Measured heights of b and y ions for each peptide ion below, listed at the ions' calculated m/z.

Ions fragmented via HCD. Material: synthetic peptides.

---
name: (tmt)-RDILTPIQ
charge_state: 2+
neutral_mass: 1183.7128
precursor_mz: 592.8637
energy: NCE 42
mass_to_charge: [147.0764,260.1605,357.2133,364.2368,386.2713,414.7607,458.2609,463.2870,501.2982,519.8291,614.3823,727.4664,828.5141,925.5668,1038.6509]
int: [9999,2468,2468,2839,1728,3951,494,5925,3333,988,1852,2099,2099,494,247]
ion: ["y1","y2","y3","b4^2+","b1","b5^2+","y4","b6^2+","b2","b7^2+","b3","b4","b5","b6","b7"]

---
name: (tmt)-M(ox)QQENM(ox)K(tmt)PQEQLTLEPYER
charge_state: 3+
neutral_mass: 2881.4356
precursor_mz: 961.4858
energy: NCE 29
mass_to_charge: [175.1190,377.2056,564.2776,690.8544,693.3203,762.3654,806.4043,867.9314,907.4520,930.5068,931.9607,988.5027,1020.5360,1095.5686,1148.5946,1160.0898,1277.6372,1290.1479,1502.7485]
int: [3332,1111,9999,1666,1666,1111,1111,1666,2778,1666,1111,555,1111,1111,2221,1666,1111,555,6113]
ion: ["y1","b1","y4","b7^2+","y5","b4","y6","b10^2+","y7","y13^2+","b11^2+","b12^2+","y8","b14^2+","y9","b15^2+","y10","b17^2+","y12"]

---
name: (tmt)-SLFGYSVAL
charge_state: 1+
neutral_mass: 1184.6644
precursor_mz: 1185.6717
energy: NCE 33
mass_to_charge: [203.1390,317.2022,430.2863,577.3547,634.3762,797.4395,884.4716,983.5400,1054.5770]
int: [200,4899,7797,6801,7597,7201,9999,4399,3501]
ion: ["y2","b1","b2","b3","b4","b5","b6","b7","b8"]

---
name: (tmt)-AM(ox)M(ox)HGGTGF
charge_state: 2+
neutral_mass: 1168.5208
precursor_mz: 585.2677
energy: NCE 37
mass_to_charge: [166.0863,223.1077,301.2073,324.1554,366.6721,381.1768,395.1829,423.6936,438.1983,448.2427,474.2175,502.7282,575.2573,595.2781,732.3370]
int: [5712,8163,3469,2856,6733,1632,9999,8163,2041,8568,2448,2448,4489,4694,3264]
ion: ["y1","y2","b1","y3","b4^2+","y4","b5^2+","b6^2+","y5","b2","b7^2+","b8^2+","y6","b3","b4"]

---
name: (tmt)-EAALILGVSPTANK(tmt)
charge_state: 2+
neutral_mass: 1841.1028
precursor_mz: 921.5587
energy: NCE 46
mass_to_charge: [359.2128,376.2757,430.2499,490.3187,501.2870,561.3558,614.3711,662.4034,727.4551,759.4562,840.5392,846.4882,897.5607]
int: [6201,1600,7402,1000,9999,700,4899,200,1300,600,300,300,300]
ion: ["b1","y1","b2","y2","b3","y3","b4","y4","b5","y5","b6","y6","b7"]

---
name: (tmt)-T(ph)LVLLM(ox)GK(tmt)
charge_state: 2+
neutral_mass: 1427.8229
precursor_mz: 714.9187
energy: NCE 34
mass_to_charge: [376.2757,411.1842,433.2972,524.2683,580.3326,623.3367,693.4167,736.4208,806.5007,849.5048,905.5692,996.5402,1018.6532]
int: [3300,9999,9301,2600,4099,8798,5000,4699,7099,2199,2700,700,4099]
ion: ["y1","b1","y2","b2","y3","b3","y4","b4","y5","b5","y6","b6","y7"]

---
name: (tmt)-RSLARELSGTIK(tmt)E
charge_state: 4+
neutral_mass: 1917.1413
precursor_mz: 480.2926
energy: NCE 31
mass_to_charge: [148.0604,193.6393,237.1553,253.1628,271.8467,314.8609,352.5556,381.5663,400.5735,434.2560,471.7878,471.9507,505.3183,571.8458,591.0367,600.3565,618.4024,650.8804,707.4224,719.4501,723.4299,766.9459,776.4716,863.5035]
int: [2199,400,300,200,200,500,200,400,600,3000,500,2300,9999,100,5297,800,1300,3798,400,100,300,200,200,100]
ion: ["y1","b1^2+","b2^2+","y2^2+","b5^3+","b6^3+","b7^3+","b8^3+","b9^3+","b10^3+","b6^2+","b11^3+","y2","b8^2+","b12^3+","b9^2+","y3","b10^2+","b11^2+","y4","y11^2+","y12^2+","y5","y6"]

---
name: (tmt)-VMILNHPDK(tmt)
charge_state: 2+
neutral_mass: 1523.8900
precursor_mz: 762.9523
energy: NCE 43
mass_to_charge: [329.2386,376.2757,460.2791,491.3027,573.3632,588.3555,686.4473,725.4144,800.4902,839.4573,937.5491]
int: [6899,9999,8798,1400,6000,9501,3300,600,3300,600,700]
ion: ["b1","y1","b2","y2","b3","y3","b4","y4","b5","y5","b6"]

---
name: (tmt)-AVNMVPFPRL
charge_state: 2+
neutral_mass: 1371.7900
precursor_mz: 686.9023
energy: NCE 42
mass_to_charge: [288.2030,301.2073,385.2558,400.2757,514.3187,621.3549,629.3770,645.3591,728.4454,744.4276,841.4803,859.4858,973.5288,988.5488,1072.5972]
int: [200,6699,1999,2500,8598,400,3200,9999,800,6098,300,500,1100,600,1200]
ion: ["y2","b1","y3","b2","b3","b9^2+","y5","b4","y6","b5","b6","y7","y8","b7","y9"]

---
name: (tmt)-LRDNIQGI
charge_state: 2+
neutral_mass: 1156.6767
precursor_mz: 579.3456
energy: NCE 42
mass_to_charge: [132.1019,189.1234,317.1819,343.2543,364.7163,421.2583,430.2660,485.2876,499.3554,513.7983,614.3823,728.4252,815.4370,841.5093,969.5679,1026.5894]
int: [3066,2532,800,1867,9999,1867,1200,5465,933,1600,1600,2666,666,1200,533,267]
ion: ["y1","y2","y3","b1","b4^2+","b5^2+","y4","b6^2+","b2","b7^2+","b3","b4","y7","b5","b6","b7"]

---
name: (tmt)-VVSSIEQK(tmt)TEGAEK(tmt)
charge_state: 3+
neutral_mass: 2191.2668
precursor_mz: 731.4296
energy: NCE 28
mass_to_charge: [329.2386,376.2757,428.3070,505.3183,515.3391,602.3711,610.8661,633.3769,665.4108,674.8954,715.4551,715.9346,739.4167,762.4195,780.4559,839.4748,844.4977,863.4672,882.9908,909.0065,932.5250]
int: [7900,3798,4199,1999,1100,1100,1400,5097,5097,5698,1999,2800,2600,2300,6899,1800,4399,2600,4699,2099,9999]
ion: ["b1","y1","b2","y2","b3","b4","y7^2+","y4","b8^2+","y8^2+","b5","b9^2+","y9^2+","y5","b10^2+","y11^2+","b6","y6","y12^2+","b13^2+","y13^2+"]

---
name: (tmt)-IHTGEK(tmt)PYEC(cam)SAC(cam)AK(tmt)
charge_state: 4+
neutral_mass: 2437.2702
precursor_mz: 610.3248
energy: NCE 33
mass_to_charge: [240.6602,291.1841,304.1754,319.6948,343.2543,375.5658,376.2757,384.2161,407.9167,447.3128,462.2711,480.3132,505.2853,558.6289,562.8450,587.6396,607.3435,611.3186,678.3806,692.9031,757.4244,765.4127,767.4249,837.4397,880.9557,916.4743]
int: [500,400,2099,300,900,900,5497,500,400,7201,800,1300,3999,1600,9999,1000,8798,600,2600,1300,3401,1500,600,1500,1100,2600]
ion: ["b2^2+","b3^2+","y3^2+","b4^2+","b1","b6^3+","y1","b5^2+","b7^3+","y2","b8^3+","b2","b9^3+","b10^3+","b6^2+","b11^3+","y3","b12^3+","y4","b8^2+","b9^2+","y5","b5","b10^2+","b11^2+","b12^2+"]

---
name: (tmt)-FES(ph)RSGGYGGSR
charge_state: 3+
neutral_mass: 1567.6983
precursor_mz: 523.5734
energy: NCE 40
mass_to_charge: [175.1190,262.1510,270.1323,319.1725,376.1939,377.2386,448.7203,506.2812,539.2573,596.2787,653.3002,740.3322]
int: [9198,500,1000,1500,9999,2900,1100,2900,3798,3899,5297,4799]
ion: ["y1","y2","y5^2+","y3","y4","b1","y9^2+","b2","y5","y6","y7","y8"]